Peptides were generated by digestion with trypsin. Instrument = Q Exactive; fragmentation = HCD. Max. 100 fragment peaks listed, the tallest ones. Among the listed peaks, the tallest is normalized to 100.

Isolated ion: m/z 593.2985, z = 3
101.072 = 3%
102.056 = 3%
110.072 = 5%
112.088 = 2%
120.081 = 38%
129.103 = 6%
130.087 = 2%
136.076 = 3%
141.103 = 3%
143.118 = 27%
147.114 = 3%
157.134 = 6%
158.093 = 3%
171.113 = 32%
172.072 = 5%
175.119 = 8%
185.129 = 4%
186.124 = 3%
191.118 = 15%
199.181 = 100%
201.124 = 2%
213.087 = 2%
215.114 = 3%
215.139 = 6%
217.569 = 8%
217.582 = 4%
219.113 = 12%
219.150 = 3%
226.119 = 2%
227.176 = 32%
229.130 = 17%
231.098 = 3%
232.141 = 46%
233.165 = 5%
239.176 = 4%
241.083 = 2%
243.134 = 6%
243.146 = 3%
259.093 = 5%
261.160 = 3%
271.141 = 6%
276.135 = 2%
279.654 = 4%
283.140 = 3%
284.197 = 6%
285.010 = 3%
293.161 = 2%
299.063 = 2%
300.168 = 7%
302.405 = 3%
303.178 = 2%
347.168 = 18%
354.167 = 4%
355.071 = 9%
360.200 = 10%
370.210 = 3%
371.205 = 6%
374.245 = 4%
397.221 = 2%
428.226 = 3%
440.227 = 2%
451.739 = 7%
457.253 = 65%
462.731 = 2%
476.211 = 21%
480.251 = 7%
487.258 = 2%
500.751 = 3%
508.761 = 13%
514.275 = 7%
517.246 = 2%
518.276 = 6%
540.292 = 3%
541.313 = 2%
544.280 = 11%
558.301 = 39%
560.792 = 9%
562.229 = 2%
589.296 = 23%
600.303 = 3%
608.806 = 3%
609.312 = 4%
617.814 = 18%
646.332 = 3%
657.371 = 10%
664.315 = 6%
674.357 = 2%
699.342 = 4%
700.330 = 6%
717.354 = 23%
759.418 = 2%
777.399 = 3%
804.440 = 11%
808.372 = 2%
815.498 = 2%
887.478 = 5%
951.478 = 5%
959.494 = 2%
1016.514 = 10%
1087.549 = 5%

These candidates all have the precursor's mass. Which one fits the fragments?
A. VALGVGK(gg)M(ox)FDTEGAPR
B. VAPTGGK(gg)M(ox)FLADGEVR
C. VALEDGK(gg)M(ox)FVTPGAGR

The answer is C. Number of matched b and y ions: 3 for A, 2 for B and 13 for C.

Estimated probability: 90%
What each peak is: y5 at 457.253; y2 at 232.141; y6 at 558.301; imm(F) at 120.081; b2 at 171.113; a2 at 143.118; y5^2 at 229.130; y8 at 804.440; y7 at 657.371; y4 at 360.200; y1 at 175.119; y6-NH3^2 at 271.141; b3 at 284.197; y9 at 951.478; y9-CH4SO at 887.478; y6^2 at 279.654; imm(E) at 102.056; y2-NH3 at 215.114; y6-H2O at 540.292; int. PGAG at 283.140; y1-NH3 at 158.093; int. PGA at 226.119; y3 at 303.178; y5-NH3 at 440.227; int. DGK(gg)M(ox) at 562.229; imm(R-NH3) at 112.088